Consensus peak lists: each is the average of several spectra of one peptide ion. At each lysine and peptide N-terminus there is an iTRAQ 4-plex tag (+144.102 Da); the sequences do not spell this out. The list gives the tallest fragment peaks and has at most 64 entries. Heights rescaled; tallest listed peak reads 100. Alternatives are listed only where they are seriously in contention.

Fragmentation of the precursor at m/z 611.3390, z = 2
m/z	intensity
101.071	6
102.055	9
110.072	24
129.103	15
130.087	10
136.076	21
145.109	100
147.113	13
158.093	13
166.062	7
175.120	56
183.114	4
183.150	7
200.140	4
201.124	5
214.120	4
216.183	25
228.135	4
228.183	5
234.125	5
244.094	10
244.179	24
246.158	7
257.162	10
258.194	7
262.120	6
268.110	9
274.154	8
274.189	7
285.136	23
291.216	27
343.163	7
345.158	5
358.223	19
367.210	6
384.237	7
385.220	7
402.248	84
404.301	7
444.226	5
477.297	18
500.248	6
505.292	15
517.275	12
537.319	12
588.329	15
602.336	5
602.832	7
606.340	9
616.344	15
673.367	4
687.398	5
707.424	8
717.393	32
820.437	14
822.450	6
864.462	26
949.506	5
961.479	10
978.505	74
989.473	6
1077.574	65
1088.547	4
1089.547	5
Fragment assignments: 175.120 [y(1)]; 274.189 [y(2)]; 402.248 [y(3)]; 517.275 [y(4)]; 616.344 [y(5)]; 717.393 [y(6)]; 864.462 [y(7)]; 978.505 [y(8)]; 244.179 [b(1)]; 358.223 [b(2)]; 505.292 [b(3)]; 606.340 [b(4)]; 820.437 [b(6)]; 158.093 [y(1)-17]; 257.162 [y(2)-17]; 384.237 [y(3)-18]; 385.220 [y(3)-17]; 500.248 [y(4)-17]; 961.479 [y(8)-17]; 588.329 [b(4)-18]; 687.398 [b(5)-18]; 216.183 [a(1)]; 477.297 [a(3)]; 602.336 [prec-18^2]; 602.832 [prec-17^2]; 183.114 [int TV-18]; 200.140 [int QV-28]; 201.124 [int TV]; 228.135 [int QV]; 234.125 [int NF-28]; 244.094 [int DQ]; 262.120 [int NF]; 343.163 [int VDQ]; 101.071 [Imm-Q]; 145.109 [intact tag]
Rank 1: VNFTVDQVR
Probability correct: 0.99
Alternative assignments: nothing close
Share of listed intensity explained: 67%
Cleavages seen: 8 of 8
Residues the ladder does not order: none

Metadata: The sample under study is from Plasmodium falciparum. Method used for fragmentation: HCD.